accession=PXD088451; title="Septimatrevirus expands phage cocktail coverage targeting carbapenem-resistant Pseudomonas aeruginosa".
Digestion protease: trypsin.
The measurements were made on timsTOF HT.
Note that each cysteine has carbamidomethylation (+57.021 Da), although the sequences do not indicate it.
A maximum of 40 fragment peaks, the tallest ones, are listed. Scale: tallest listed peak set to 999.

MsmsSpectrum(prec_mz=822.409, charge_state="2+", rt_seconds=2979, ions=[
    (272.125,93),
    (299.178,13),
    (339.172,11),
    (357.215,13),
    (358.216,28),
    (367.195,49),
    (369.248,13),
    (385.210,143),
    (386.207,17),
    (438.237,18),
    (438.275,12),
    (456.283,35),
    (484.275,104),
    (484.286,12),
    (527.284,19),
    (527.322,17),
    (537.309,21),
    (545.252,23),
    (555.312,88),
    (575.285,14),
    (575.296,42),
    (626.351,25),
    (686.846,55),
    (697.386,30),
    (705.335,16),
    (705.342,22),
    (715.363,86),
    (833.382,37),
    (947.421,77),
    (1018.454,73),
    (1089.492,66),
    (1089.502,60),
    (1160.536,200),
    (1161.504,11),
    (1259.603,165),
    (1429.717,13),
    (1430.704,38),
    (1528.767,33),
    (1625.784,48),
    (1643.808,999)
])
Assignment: DVGLVAAANEEHAYGK (99%)
Chemical formula: C71H110N20O25
Calculated monoisotopic mass: 1642.7951 Da
Intensity explained: 89%
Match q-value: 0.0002
Residues whose order the peaks leave open: Y14-K16
Ions assigned: 367.195: y3, 438.237: y4, 575.296: y5, 833.382: y7, 947.421: y8, 1018.454: y9, 1089.492: y10, 545.252: y10(2+), 1160.536: y11, 1259.603: y12, 686.846: y13(2+), 1429.717: y14, 715.363: y14(2+), 1528.767: y15, 272.125: b3, 385.210: b4, 484.275: b5, 555.312: b6, 626.351: b7, 697.386: b8, 537.309: b6-18, 357.215: a4, 456.283: a5, 527.322: a6, 1643.808: precursor, 369.248: int VGLV